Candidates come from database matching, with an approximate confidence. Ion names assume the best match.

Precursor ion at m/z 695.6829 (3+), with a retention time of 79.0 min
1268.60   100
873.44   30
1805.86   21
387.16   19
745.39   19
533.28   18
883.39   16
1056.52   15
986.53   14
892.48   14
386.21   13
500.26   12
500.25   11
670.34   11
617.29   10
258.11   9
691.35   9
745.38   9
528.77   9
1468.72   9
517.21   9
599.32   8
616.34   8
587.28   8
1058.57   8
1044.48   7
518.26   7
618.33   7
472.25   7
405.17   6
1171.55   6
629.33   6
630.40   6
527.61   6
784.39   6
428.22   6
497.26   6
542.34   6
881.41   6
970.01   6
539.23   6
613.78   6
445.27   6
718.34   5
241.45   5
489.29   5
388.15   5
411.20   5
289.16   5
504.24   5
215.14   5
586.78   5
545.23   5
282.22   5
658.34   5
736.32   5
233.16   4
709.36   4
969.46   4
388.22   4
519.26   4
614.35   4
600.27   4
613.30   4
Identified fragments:
* 289.16 = y2 +NR
* 386.21 = y3 +P
* 533.28 = y4 +F
* 670.34 = y5 +H
* 500.26 = y8 2+ +SEI
* 1056.52 = y9 +G
* 528.77 = y9 2+
* 1171.55 = y10 +D
* 1268.60 = y11 +P
* 691.35 = y12 2+ +L
* 1468.72 = y13 +S
* 784.39 = y14 2+ +V
* 258.11 = b2 +EQ
* 405.17 = b3 +F
* 518.26 = b4 +L
* 970.01 = y17-NH3 2+
* 387.16 = b3-H2O
* 388.15 = b3-NH3
* 500.25 = b4-H2O
* 599.32 = b5-H2O
Best candidate: EQFLVSLPDGSEIHFPNR
Confidence: 0.99
Chemical formula: C94H141N25O29
Mass error: -2.8 ppm
Matched intensity: 46%
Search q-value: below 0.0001
Measured neutral mass: 2084.027 Da
Order not shown by the fragments: E1-Q2, S11-I13, N17-R18
Another precursor seems to contribute: GKNEIASEISALQEQLEAR, charge 3, m/z 696.03; its peaks: y5 616.34, y6 745.38, y7 873.44, y8 986.53

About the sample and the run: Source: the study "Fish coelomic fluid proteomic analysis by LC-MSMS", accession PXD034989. The digesting enzyme was trypsin. Note that the instrument was timsTOF Pro.